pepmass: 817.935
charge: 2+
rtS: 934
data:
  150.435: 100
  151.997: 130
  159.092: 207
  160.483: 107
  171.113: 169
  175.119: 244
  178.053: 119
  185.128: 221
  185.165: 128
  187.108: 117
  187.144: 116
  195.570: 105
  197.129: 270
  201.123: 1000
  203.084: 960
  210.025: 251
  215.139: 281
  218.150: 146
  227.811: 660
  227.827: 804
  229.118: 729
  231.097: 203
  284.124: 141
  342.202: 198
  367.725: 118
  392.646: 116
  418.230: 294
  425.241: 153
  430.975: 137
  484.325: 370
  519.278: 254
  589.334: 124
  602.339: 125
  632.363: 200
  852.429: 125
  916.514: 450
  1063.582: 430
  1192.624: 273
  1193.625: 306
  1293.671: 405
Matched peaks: 218.150 -> y2 +AK; 418.230 -> y4 +AE; 519.278 -> y5 +T; 632.363 -> y6 +L; 916.514 -> y9 +VNA; 1063.582 -> y10 +F; 1192.624 -> y11 +E; 1293.671 -> y12 +T; 229.118 -> b2 +DI; 342.202 -> b3 +I; 425.241 -> b4-H2O; 201.123 -> a2; 185.128 -> internal AL; 187.144 -> internal IT-CO; 197.129 -> internal IT-H2O; 215.139 -> internal IT; 231.097 -> internal TE; 1193.625 -> y11 isotope
Match: DIITEFVNALTAEAK (confident)
Mods: none
Chemical formula: C73H119N17O25
Share of listed intensity explained: 53%
Bond coverage: 9 of 14
Observed mass: 1633.855 Da
Order not shown by the fragments: D1-I2, V7-A9, A12-E13, A14-K15

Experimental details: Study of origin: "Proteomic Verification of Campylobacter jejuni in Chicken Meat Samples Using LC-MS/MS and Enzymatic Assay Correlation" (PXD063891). Experimental condition: material: bacterial colonies isolated from retail chicken meat; medium: selective agar, microaerobic, 37 °C; extract: whole-cell lysate, in-gel trypsin digest. Proteins were digested with trypsin. Mass spectrometer: Orbitrap Exploris 240.